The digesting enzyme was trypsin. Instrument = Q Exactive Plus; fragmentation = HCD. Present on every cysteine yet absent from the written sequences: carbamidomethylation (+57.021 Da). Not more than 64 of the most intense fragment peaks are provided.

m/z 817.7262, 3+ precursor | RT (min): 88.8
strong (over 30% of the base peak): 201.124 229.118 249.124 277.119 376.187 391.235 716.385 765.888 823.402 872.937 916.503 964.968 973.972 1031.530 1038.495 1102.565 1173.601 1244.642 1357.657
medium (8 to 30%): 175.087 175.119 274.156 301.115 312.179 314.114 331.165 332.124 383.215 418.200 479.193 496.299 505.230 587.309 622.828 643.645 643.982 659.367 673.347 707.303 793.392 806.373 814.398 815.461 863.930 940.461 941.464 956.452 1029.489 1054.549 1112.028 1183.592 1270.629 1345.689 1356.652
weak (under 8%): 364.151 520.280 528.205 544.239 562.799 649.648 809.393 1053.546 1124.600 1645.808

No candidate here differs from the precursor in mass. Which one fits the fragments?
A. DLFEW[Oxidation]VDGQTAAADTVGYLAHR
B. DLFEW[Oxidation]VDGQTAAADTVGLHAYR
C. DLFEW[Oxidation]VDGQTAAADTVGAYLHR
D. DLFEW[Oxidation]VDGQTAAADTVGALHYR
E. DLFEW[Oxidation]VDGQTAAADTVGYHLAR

Answer: A
For the b and y ions, the match counts are 28 for A, 25 for B, 26 for C, 25 for D and 26 for E.

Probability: 90%
Peak identities:
mz,ion
175.12,y1
201.12,a2
229.12,b2
249.12,internal FE-28
277.12,internal FE
301.12,internal DGQ
312.18,y2
314.11,internal EW[Oxidation]-18
332.12,internal EW[Oxidation]
376.19,b3
383.22,y3
479.19,internal FEW[Oxidation]
496.30,y4
505.23,b4
587.31,y11^2
622.83,y12^2
659.37,y5
673.35,y13^2
707.30,b5
716.39,y6
765.89,y15^2
806.37,b6
814.40,y16-18^2
815.46,y7
823.40,y16^2
863.93,y17-18^2
872.94,y17^2
916.50,y8
964.97,y18-18^2
973.97,y18^2
1029.49,y19-18^2
1031.53,y9
1038.50,y19^2
1102.57,y10
1112.03,y20^2
1173.60,y11
1244.64,y12
1345.69,y13
1645.81,y16